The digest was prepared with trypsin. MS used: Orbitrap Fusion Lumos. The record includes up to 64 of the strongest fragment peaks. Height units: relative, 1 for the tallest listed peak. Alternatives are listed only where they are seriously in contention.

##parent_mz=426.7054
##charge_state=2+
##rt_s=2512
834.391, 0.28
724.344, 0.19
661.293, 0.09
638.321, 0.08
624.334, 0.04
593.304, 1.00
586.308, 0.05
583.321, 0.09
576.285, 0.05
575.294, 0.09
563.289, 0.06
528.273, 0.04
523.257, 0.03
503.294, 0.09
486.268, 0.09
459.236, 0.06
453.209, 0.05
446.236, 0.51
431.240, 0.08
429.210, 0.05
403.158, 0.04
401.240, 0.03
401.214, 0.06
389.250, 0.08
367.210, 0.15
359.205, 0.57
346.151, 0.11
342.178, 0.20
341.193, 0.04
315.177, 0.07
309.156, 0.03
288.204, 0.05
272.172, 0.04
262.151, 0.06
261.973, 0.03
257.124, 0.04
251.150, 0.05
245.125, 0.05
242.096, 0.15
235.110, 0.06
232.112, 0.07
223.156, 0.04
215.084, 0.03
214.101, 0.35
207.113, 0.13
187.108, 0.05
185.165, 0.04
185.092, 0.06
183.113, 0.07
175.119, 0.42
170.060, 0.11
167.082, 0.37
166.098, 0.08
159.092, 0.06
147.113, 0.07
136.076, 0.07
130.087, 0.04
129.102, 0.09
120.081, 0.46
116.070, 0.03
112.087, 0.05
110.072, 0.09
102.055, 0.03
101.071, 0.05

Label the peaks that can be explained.
101.071 = a1; 112.087 = imm R-NH3; 120.081 = imm F; 167.082 = int. SP-H2O; 175.119 = y1; 185.092 = int. SP; 207.113 = int. FS-CO; 232.112 = a2; 235.110 = int. FS; 242.096 = b2-H2O; 245.125 = y2-NH3; 262.151 = y2; 341.193 = y3-H2O; 342.178 = y3-NH3; 359.205 = y3; 429.210 = y4-NH3; 446.236 = y4; 575.294 = y5-H2O; 593.304 = y5; 724.344 = y6

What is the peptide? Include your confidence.
QMFSPSR (confidence 0.99)

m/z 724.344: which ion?
The ion observed at m/z 724.344 is y6. It represents the last 6 residues (MFSPSR), charge 1+.

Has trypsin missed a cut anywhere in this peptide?
None.

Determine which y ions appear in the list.
y1, y2, y3, y4, y5 and y6.

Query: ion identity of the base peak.
m/z 593.304: y5, the last 5 residues (FSPSR), charge 1+.